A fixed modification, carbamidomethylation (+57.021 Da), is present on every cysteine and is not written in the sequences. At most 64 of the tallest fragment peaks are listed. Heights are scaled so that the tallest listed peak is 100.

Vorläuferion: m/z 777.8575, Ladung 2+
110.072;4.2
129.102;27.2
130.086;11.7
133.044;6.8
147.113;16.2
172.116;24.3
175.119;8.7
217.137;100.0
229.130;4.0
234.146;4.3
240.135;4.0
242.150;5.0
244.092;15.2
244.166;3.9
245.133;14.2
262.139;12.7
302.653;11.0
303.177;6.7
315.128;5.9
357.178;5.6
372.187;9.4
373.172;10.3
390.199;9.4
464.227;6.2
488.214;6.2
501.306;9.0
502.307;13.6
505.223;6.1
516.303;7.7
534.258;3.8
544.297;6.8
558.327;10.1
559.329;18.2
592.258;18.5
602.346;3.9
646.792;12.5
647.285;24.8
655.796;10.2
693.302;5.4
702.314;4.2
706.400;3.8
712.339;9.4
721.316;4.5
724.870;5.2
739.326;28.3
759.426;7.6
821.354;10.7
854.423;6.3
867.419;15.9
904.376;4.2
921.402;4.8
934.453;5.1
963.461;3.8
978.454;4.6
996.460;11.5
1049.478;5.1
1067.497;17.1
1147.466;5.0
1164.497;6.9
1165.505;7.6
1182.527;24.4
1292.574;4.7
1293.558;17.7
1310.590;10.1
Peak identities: 147.113 -> y1 | 262.139 -> y2 | 390.199 -> y3 | 505.223 -> y4 | 592.258 -> y5 | 739.326 -> y6 | 867.419 -> y7 | 996.460 -> y8 | 1067.497 -> y9 | 534.258 -> y9^2 | 1182.527 -> y10 | 1310.590 -> y11 | 655.796 -> y11^2 | 712.339 -> y12^2 | 245.133 -> b2 | 488.214 -> b4 | 963.461 -> b8 | 1165.505 -> b10 | 1293.558 -> b11 | 647.285 -> b11^2 | 129.102 -> y1-H2O | 130.086 -> y1-NH3 | 372.187 -> y3-H2O | 373.172 -> y3-NH3 | 721.316 -> y6-H2O | 978.454 -> y8-H2O | 1049.478 -> y9-H2O | 1164.497 -> y10-H2O | 1292.574 -> y11-H2O | 646.792 -> y11-H2O^2 | 217.137 -> a2 | 242.150 -> internal IQ | 244.092 -> internal QD | 315.128 -> internal QDA | 357.178 -> internal IQD
Putative peptide: MIQDAEKFSDQDK
Assignment confidence: 99%
Chemical formula: C65H103N17O25S
Calculated monoisotopic mass: 1553.7032 Da
Share of listed intensity explained: 70%
Cleavages seen: 12 of 12
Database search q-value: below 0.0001
Precursor neutral mass: 1553.700 Da

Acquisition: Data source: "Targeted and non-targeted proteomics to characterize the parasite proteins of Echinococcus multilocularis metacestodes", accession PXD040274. organism=Echinococcus multilocularis. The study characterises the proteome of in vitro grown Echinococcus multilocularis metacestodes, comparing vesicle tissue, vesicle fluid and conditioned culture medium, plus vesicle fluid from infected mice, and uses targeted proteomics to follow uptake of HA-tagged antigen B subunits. For digestion, trypsin was used. Method used for fragmentation: HCD.